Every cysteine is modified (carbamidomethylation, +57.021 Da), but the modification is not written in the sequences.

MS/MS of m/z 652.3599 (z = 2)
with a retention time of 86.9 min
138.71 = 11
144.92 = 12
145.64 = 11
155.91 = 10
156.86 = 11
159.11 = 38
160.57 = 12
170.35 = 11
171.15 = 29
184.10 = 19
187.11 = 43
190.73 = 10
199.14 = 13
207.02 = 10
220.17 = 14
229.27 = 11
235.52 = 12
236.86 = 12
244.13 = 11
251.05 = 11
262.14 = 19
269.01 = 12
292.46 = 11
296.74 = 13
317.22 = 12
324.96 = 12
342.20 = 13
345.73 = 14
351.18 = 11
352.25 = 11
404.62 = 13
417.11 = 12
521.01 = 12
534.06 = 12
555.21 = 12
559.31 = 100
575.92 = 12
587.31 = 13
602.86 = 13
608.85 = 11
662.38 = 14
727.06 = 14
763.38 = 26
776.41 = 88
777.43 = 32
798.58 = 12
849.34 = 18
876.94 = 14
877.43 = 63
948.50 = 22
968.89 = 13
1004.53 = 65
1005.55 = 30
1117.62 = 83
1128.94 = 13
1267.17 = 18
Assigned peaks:
y2+ 262.14
y6+ 662.38
y7+ 776.41
y8+ 1004.53
y9+ 1117.62
y9++ 559.31
y10++ 608.85
b2+ 187.11
y2-H2O+ 244.13
a2+ 159.11
internal LK[Succinyl] 342.20
Match: SVLK[Succinyl]NTSVIDK [0.99]
Elemental formula: C56H98N14O21; Theoretical neutral mass: 1302.7031 Da; Mass error: +1.6 ppm; Bonds covered: 6 of 10; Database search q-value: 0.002; Protein's organism: Saccharomyces cerevisiae; Measured neutral mass: 1302.705 Da; Stretches of unproven order: T6-I9, D10-K11

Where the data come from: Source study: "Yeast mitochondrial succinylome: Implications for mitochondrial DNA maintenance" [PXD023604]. Source species: Saccharomyces cerevisiae. Recorded for this sample: material: mitochondria (mitoplasts); genotype: wild type; extract: anti-succinyllysine enrichment. The proteins were cleaved with trypsin. Precursors were fragmented using HCD; instrument: LTQ Orbitrap Elite.